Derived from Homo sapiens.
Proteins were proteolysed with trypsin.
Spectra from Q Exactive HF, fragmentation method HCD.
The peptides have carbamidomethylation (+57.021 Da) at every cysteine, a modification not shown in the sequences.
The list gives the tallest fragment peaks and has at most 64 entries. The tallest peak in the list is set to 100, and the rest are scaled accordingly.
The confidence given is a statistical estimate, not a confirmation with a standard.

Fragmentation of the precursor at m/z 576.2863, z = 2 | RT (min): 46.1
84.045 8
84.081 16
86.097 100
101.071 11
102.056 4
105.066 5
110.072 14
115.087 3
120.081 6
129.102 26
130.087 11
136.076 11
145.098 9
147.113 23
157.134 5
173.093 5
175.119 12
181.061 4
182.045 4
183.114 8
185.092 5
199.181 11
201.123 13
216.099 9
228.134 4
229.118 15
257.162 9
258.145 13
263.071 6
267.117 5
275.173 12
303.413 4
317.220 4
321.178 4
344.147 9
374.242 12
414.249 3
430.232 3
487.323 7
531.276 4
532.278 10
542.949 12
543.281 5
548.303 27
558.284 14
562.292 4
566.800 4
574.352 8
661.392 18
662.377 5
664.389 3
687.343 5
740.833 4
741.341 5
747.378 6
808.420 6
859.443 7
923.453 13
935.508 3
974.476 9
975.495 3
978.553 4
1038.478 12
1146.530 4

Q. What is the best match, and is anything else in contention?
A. LDDM(+15.99)SSIVQK - confident, 99%

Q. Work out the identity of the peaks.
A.
86.097 imm(L/I)
129.102 y1-H2O
147.113 y1
661.392 y6
84.081 imm(K-NH3)
229.118 b2
923.453 y8
201.123 a2
258.145 y2-NH3
275.173 y2
1038.478 y9
374.242 y3
130.087 y1-NH3
101.071 imm(Q)
974.476 y9-CH4SO
344.147 b3
257.162 y2-H2O
84.045 imm(Q-NH3)
574.352 y5
487.323 y4
808.420 y7
263.071 int. DM(+15.99)
228.134 int. VQ